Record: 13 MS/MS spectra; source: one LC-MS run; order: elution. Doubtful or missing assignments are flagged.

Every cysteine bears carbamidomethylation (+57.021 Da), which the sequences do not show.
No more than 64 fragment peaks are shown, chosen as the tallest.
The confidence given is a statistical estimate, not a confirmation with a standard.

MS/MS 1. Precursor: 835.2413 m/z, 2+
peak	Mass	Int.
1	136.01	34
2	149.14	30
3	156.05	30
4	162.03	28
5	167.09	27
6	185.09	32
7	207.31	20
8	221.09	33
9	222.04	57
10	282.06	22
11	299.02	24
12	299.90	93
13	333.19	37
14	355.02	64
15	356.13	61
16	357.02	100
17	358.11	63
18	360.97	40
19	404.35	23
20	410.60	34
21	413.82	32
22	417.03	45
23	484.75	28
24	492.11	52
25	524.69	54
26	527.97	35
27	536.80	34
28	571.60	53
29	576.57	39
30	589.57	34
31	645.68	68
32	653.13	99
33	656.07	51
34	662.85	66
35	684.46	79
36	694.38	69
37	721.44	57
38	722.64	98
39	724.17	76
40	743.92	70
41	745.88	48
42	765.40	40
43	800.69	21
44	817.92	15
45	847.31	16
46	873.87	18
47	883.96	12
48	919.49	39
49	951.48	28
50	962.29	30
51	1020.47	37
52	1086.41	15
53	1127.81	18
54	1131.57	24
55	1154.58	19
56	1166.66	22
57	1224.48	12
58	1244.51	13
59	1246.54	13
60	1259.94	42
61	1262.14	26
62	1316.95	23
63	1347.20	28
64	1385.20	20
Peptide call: not identified

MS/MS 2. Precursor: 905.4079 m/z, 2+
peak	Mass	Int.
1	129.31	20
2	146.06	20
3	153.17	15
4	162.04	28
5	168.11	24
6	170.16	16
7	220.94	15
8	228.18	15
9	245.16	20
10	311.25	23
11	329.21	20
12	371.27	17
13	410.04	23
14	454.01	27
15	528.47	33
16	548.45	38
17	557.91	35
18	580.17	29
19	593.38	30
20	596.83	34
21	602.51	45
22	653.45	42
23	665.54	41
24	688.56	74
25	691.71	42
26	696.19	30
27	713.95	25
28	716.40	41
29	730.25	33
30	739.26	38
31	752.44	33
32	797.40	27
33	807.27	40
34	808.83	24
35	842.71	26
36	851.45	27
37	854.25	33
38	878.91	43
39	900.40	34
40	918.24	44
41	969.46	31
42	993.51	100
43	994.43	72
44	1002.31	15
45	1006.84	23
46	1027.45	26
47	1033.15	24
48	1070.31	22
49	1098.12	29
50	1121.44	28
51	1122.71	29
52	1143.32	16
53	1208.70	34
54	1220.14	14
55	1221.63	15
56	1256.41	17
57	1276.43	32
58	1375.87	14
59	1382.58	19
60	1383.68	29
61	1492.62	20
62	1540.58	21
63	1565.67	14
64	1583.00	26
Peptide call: VQTVSSSGAPVECNSCK
ID confidence: 80%
Assignments: 993.51 y8, 994.43 y8 isotope, 602.51 b6, 1208.70 y11, 1121.44 y10, 797.40 y6, 1583.00 y15, 311.25 b3-H2O, 129.31 y1-H2O, 329.21 b3, 1382.58 y13, 228.18 b2

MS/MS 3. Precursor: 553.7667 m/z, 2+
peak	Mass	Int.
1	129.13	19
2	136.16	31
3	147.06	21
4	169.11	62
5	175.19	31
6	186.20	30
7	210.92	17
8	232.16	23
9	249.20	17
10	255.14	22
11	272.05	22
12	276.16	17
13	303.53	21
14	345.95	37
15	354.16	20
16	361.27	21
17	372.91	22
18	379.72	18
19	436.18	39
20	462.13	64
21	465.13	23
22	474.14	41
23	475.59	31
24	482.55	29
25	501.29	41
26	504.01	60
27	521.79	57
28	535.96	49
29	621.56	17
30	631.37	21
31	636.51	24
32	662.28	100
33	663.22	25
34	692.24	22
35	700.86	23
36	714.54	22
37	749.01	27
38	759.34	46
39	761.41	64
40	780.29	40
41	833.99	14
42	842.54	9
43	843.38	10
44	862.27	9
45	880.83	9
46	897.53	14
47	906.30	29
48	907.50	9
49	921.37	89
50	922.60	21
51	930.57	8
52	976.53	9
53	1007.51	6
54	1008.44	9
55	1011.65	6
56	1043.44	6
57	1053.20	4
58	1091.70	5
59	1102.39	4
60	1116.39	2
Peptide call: GQCVSITADR
ID confidence: 95%
Bond coverage: 6 of 9; Protein: 5,6-dihydroxyindole-2-carboxylic acid oxidase (tyrp1b, Q6DGE4); Order taken from the database: G1-Q2, S5-I6, A8-D9
Assignments: 662.28 y6, 921.37 y8, 462.13 y4, 761.41 y7, 169.11 b2-NH3, 345.95 b3, 175.19 y1, 186.20 b2, 663.22 y6 isotope, 272.05 y2-H2O, 361.27 y3

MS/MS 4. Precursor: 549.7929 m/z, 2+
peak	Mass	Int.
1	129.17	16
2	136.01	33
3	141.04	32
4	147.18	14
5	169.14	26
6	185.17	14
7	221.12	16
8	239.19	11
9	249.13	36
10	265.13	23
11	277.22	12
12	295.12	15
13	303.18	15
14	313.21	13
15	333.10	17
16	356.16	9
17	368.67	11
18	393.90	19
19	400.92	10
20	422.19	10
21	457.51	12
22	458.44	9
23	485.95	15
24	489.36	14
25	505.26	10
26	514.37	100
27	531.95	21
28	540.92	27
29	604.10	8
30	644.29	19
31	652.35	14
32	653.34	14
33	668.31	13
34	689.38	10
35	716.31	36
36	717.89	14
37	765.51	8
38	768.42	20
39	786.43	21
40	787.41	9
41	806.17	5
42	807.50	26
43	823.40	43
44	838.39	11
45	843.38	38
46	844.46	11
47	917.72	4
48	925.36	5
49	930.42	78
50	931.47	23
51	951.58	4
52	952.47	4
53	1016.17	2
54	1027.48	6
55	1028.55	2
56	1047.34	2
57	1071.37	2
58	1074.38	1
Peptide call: APSGPSLENVK
ID confidence: 98%
Bond coverage: 7 of 10; Protein: T-cell immunomodulatory protein (itfg1, A0AC58G5G6); Order taken from the database: S6-L7, E8-V10
Assignments: 514.37 y10++, 930.42 y9, 843.38 y8, 141.04 a2, 540.92 p-H2O++, 169.14 b2, 931.47 y9 isotope, 786.43 y7, 768.42 y7-H2O, 393.90 y7++, 129.17 y1-H2O, 295.12 b4-H2O, 489.36 y4, 147.18 y1, 313.21 b4, 844.46 y8 isotope, 689.38 y6, 422.19 y8++, 787.41 y7 isotope, 1027.48 y10, 1028.55 y10 isotope

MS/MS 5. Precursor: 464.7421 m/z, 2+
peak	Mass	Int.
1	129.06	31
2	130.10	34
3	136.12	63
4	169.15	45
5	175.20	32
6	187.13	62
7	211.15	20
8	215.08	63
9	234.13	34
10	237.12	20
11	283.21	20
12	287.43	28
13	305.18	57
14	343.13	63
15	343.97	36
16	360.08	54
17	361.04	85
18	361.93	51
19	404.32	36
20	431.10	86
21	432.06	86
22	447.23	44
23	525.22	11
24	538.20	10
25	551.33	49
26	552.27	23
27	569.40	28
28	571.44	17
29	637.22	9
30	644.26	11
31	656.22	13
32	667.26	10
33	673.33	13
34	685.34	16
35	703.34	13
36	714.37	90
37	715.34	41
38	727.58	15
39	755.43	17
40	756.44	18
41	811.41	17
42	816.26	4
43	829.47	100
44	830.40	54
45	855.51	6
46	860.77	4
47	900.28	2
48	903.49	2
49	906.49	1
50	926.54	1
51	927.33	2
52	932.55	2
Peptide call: VDYFVASK
ID confidence: 98%
Bond coverage: 6 of 7; Protein: Translocation protein SEC62 (sec62, Q4V8Z6); Order taken from the database: S7-K8
Assignments: 829.47 y7, 714.37 y6, 136.12 imm(Y), 215.08 b2, 187.13 a2, 305.18 y3, 360.08 b3-H2O, 830.40 y7 isotope, 551.33 y5, 715.34 y6 isotope, 404.32 y4, 234.13 y2, 129.06 y1-H2O, 552.27 y5 isotope, 811.41 y7-H2O, 525.22 b4

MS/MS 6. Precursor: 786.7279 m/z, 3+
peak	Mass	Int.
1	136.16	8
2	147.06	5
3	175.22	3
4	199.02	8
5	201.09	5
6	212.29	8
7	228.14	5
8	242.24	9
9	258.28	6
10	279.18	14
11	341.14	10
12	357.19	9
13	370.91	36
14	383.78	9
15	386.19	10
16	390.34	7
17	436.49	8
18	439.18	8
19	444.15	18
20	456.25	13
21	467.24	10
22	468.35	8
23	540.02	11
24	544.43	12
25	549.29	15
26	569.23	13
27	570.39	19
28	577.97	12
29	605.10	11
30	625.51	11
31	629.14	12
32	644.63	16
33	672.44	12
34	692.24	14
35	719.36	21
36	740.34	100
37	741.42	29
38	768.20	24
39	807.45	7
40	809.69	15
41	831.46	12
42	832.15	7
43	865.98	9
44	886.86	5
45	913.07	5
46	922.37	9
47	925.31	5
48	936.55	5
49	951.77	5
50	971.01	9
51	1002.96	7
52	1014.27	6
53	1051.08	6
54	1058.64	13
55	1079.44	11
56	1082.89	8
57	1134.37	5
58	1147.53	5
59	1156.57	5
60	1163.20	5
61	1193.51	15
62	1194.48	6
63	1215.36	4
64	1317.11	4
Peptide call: NPDEIQPNKEPENIPVGTNPR
ID confidence: 98%
Bond coverage: 10 of 20; Protein: Antithrombin-III (serpinc1, Q8AYE3); Order taken from the database: N1-P2, D3-E4, P7-E10, P11-I14, P15-V16, N19-P20
Assignments: 740.34 y7, 370.91 y7++, 741.42 y7 isotope, 1193.51 y11, 809.69 b14++, 456.25 b4, 569.23 b5, 544.43 y5, 831.46 y15++, 386.19 y3, 439.18 b4-NH3, 212.29 b2, 1194.48 y11 isotope, 936.55 b17++, 1147.53 b10-H2O, 175.22 y1

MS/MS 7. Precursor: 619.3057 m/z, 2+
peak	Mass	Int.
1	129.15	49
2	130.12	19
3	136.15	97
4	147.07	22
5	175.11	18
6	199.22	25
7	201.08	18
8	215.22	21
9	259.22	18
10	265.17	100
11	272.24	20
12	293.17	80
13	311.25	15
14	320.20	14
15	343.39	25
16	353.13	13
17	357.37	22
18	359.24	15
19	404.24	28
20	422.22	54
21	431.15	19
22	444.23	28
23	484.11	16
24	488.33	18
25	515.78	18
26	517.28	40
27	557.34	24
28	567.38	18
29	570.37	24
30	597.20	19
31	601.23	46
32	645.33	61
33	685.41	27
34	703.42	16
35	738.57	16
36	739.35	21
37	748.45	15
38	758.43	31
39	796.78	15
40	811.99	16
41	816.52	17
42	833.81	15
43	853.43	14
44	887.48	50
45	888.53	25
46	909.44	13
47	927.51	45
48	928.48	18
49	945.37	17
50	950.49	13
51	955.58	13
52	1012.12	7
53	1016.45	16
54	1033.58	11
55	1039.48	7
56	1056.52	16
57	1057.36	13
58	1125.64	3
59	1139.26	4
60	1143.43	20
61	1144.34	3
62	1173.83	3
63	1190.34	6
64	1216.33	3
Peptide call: not identified

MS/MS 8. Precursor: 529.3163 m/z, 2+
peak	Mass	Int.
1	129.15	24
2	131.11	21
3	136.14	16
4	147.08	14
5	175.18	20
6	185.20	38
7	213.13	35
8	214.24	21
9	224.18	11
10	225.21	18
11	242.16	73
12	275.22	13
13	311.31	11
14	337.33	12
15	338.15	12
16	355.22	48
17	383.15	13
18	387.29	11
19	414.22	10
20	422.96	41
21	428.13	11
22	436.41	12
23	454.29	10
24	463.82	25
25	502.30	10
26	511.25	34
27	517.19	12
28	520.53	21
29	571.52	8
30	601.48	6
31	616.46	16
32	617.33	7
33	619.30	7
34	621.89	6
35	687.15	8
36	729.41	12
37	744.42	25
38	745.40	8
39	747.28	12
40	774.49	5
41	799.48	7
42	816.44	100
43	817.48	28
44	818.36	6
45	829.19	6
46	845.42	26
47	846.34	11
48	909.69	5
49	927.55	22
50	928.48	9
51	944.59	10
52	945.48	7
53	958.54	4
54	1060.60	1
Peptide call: IQSLVLEQK
ID confidence: 98%
Bond coverage: 7 of 8; Protein: Rapunzel 4 (rpz4, Q569P1); Order taken from the database: L6-E7
Assignments: 816.44 y7, 242.16 b2, 817.48 y7 isotope, 129.15 y1-H2O, 927.55 y8-NH3, 520.53 p-H2O++, 225.21 b2-NH3, 616.46 y5, 147.08 y1, 275.22 y2, 729.41 y6, 517.19 y4, 387.29 y3-NH3, 311.31 b3-H2O, 224.18 b2-H2O, 944.59 y8, 928.48 y8-NH3 isotope, 799.48 y7-NH3, 617.33 y5 isotope, 945.48 y8 isotope

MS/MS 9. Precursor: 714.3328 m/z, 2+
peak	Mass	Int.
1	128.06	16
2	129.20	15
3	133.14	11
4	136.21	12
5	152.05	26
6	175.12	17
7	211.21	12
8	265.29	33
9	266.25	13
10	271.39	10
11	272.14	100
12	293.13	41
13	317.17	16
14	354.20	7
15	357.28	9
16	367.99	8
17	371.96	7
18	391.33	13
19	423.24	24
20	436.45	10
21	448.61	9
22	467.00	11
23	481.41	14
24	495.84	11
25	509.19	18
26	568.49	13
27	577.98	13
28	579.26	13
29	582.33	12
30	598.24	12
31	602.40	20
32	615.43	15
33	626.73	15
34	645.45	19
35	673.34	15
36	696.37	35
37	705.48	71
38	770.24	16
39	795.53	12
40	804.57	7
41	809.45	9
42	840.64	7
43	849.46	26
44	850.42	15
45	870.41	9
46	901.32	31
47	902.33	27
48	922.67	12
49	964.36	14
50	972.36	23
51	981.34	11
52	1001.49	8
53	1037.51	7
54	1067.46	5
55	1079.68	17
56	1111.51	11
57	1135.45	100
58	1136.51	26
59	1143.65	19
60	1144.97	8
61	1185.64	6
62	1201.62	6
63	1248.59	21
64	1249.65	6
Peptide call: no reliable match

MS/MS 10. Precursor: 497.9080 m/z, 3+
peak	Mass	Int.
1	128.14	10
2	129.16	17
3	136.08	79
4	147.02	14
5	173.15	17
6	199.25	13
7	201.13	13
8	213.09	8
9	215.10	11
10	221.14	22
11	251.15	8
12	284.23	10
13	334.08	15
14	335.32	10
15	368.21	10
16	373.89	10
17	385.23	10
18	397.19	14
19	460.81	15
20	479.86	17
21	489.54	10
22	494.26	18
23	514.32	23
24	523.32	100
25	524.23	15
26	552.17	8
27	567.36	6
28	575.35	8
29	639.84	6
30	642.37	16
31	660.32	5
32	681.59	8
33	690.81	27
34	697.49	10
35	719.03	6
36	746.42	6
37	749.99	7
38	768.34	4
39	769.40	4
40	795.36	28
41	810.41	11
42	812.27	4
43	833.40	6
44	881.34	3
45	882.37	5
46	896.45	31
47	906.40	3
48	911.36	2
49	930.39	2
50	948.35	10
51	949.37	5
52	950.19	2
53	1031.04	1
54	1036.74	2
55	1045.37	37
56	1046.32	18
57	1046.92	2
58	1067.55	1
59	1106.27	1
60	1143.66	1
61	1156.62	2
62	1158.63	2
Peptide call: YGLIPDSDHPYSK
ID confidence: 99%
Bond coverage: 8 of 12; Protein: Pituitary tumor-transforming gene 1 protein-interacting protein (pttg1ip2, A0A8M9PNF1); Order taken from the database: Y1-G2, S7-H9, Y11-S12
Assignments: 523.32 y9++, 136.08 imm(Y), 1045.37 y9, 514.32 y9-H2O++, 221.14 b2, 1046.32 y9 isotope, 494.26 y4, 334.08 b3, 397.19 y3, 147.02 y1, 199.25 y3++, 373.89 b7++ or y6++, 948.35 y8, 833.40 y7, 949.37 y8 isotope, 930.39 y8-H2O

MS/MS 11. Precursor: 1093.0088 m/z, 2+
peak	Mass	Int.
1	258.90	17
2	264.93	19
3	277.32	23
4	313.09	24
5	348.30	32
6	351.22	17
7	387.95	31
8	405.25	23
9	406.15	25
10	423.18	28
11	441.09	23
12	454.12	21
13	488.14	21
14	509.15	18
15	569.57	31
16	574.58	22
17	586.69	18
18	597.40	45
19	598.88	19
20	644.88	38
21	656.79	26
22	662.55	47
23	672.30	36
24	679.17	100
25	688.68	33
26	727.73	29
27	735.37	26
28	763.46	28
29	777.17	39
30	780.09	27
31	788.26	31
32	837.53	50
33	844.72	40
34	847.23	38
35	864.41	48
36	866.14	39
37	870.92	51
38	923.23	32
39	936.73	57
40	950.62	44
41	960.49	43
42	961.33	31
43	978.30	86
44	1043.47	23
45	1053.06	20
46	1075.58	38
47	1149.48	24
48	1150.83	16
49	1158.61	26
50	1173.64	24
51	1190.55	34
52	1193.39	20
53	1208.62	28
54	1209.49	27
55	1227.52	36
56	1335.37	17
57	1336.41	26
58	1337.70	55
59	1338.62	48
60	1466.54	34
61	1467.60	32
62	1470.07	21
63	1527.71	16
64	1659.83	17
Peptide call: YDPNTQEFVINSPDFEAAK
ID confidence: 85%
Bond coverage: 6 of 18; Protein: Acyl-coenzyme A oxidase (acox3, A0A8M1PGE7); Order taken from the database: Y1-Q6, V9-I10, P13-K19
Assignments: 978.30 y9, 1337.70 y12, 864.41 y8, 1338.62 y12 isotope, 777.17 y7, 1190.55 y11, 1466.54 y13, 1467.60 y13 isotope, 348.30 a3, 586.69 y11-H2O++

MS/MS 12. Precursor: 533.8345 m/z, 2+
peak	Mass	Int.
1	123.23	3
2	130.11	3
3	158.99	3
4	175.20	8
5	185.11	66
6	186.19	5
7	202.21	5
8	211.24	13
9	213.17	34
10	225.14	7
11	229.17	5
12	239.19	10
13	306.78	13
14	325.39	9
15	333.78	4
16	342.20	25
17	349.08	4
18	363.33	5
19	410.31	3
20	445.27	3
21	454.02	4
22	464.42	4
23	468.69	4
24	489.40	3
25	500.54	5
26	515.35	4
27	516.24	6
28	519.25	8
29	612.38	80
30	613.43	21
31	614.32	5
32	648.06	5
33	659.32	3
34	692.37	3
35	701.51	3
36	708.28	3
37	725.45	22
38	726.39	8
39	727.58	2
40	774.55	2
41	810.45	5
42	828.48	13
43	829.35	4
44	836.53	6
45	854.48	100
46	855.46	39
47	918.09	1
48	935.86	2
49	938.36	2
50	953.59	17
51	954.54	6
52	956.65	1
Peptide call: IVELPNIIR
ID confidence: 95%
Bond coverage: 6 of 8; Protein: DnaJ homolog subfamily C member 13 isoform X3 (LOC101887092, A0AC58IT53); Order taken from the database: N6-I8
Assignments: 854.48 y7, 612.38 y5, 185.11 a2, 855.46 y7 isotope, 213.17 b2, 342.20 b3, 725.45 y6, 613.43 y5 isotope, 953.59 y8, 306.78 y5++, 726.39 y6 isotope, 175.20 y1, 954.54 y8 isotope, 836.53 y7-H2O, 363.33 y6++, 515.35 y4

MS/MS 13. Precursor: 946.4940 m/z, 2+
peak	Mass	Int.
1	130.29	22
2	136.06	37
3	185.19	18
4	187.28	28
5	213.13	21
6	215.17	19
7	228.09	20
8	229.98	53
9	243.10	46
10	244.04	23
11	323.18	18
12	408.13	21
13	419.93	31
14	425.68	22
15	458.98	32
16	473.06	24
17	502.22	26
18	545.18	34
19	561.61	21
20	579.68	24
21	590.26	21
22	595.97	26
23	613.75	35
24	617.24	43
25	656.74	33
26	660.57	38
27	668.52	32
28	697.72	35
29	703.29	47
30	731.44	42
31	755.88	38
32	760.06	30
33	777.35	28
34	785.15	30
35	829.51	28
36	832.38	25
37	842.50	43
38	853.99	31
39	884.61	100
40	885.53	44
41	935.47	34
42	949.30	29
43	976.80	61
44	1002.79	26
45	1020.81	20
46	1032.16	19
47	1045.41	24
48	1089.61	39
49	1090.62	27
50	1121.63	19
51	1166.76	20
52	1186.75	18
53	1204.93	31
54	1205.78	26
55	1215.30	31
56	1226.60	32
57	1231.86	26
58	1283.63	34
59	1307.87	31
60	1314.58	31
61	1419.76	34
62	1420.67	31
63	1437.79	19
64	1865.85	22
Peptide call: no confident match

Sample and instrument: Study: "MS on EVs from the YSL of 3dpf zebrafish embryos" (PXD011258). The sample is from Danio rerio. The sample: material: extracellular vesicles. Proteolytic enzyme: trypsin. MS2 spectra: HCD, acquired on LTQ Orbitrap. The fragment scans are low resolution (about ±0.5 m/z).